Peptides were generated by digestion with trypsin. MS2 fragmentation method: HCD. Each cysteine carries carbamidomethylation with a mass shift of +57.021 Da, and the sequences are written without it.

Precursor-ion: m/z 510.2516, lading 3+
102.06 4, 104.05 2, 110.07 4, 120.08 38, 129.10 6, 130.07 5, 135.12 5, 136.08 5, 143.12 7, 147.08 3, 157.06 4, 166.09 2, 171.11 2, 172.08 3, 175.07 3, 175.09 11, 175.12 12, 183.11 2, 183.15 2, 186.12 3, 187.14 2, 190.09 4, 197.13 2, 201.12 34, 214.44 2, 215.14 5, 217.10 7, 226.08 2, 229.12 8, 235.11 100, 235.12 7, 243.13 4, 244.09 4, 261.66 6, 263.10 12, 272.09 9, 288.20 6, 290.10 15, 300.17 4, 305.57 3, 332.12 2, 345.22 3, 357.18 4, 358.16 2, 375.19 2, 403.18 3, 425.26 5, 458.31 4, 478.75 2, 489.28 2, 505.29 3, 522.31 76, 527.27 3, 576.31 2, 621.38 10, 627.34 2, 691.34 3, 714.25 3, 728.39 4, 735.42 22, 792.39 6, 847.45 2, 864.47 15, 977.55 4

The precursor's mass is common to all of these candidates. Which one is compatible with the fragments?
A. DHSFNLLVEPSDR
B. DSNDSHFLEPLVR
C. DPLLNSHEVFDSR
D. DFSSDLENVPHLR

D
Matches among the b and y ions: 1 for A, 1 for B, 1 for C and 11 for D.

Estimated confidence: 99%
Assigned peaks:
  175.12 y1
  288.20 y2
  425.26 y3
  522.31 y4
  261.66 y4(2+)
  621.38 y5
  735.42 y6
  864.47 y7
  977.55 y8
  489.28 y8(2+)
  263.10 b2
  505.29 y4-NH3
  332.12 b3-H2O
  235.11 a2
  147.08 SS-CO internal
  157.06 SS-H2O internal
  175.07 SS internal
  197.13 VP internal
  201.12 DL-CO internal
  215.14 LE-CO internal
  226.08 EN-H2O internal
  229.12 DL internal
  235.12 PH internal
  243.13 LE internal
  244.09 EN internal
  272.09 SSD-H2O internal
  290.10 SSD internal
  357.18 LEN internal
  358.16 DLE internal
  403.18 SSDL internal
  102.06 E immonium
  110.07 H immonium
  120.08 F immonium